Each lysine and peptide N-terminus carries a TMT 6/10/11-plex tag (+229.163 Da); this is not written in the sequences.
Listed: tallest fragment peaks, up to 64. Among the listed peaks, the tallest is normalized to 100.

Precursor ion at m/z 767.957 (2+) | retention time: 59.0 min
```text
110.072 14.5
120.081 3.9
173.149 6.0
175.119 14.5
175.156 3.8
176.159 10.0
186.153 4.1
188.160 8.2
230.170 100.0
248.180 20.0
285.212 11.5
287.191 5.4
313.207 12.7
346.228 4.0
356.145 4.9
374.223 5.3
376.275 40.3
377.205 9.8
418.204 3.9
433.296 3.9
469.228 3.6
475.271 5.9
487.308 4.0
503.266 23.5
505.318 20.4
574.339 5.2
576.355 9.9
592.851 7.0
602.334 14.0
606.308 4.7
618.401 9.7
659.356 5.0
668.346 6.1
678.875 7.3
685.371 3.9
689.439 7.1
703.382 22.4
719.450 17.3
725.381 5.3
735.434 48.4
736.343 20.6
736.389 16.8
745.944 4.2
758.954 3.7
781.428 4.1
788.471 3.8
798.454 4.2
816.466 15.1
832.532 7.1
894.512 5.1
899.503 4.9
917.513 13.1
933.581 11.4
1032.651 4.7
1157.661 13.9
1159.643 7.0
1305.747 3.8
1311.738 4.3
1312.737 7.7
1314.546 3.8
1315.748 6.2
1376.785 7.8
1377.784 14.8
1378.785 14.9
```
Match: GSEVTITIEK
Confidence in the match: 0.99
Modifications: only the fixed ones
Theoretical neutral mass: 1533.9020 Da
Protein: Myomesin-3 (MYOM3, F6S5A5)
Residues: 1330-1339
Taxon: Equus caballus
Precursor neutral mass: 1533.899 Da
Matched peaks:
```text
110.072 14.5 ?
120.081 3.9 ?
173.149 6.0 ?
175.119 14.5 ?
175.156 3.8 ?
176.159 10.0 ?
186.153 4.1 ?
188.160 8.2 ?
230.170 100.0 tag ion
248.180 20.0 ?
285.212 11.5 ?
287.191 5.4 b1
313.207 12.7 ?
346.228 4.0 a2
356.145 4.9 ?
374.223 5.3 b2
376.275 40.3 y1
377.205 9.8 ?
418.204 3.9 ?
433.296 3.9 ?
469.228 3.6 ?
475.271 5.9 a3
487.308 4.0 y2-H2O
503.266 23.5 b3
505.318 20.4 y2
574.339 5.2 a4
576.355 9.9 ?
592.851 7.0 ?
602.334 14.0 b4
606.308 4.7 ?
618.401 9.7 y3
659.356 5.0 ?
668.346 6.1 ?
678.875 7.3 ?
685.371 3.9 b5-H2O
689.439 7.1 ?
703.382 22.4 b5
719.450 17.3 y4
725.381 5.3 ?
735.434 48.4 ?
736.343 20.6 ?
736.389 16.8 ?
745.944 4.2 ?
758.954 3.7 parent-H2O++
781.428 4.1 ?
788.471 3.8 a6
798.454 4.2 b6-H2O
816.466 15.1 b6
832.532 7.1 y5
894.512 5.1 ?
899.503 4.9 b7-H2O
917.513 13.1 b7
933.581 11.4 y6
1032.651 4.7 y7
1157.661 13.9 ?
1159.643 7.0 b9
1305.747 3.8 ?
1311.738 4.3 ?
1312.737 7.7 ?
1314.546 3.8 ?
1315.748 6.2 ?
1376.785 7.8 ?
1377.784 14.8 ?
1378.785 14.9 ?
```

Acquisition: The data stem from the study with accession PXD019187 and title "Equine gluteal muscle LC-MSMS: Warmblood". Organism(s): Equus caballus. Sample details: strain: Warmblood; material: gluteus medius muscle; mixed groups: myofibrillar myopathy and control horses in one TMT10 set; extract: RIPA buffer protein extract, tryptic peptides. Protease used: trypsin. Spectrometer: Q Exactive HF.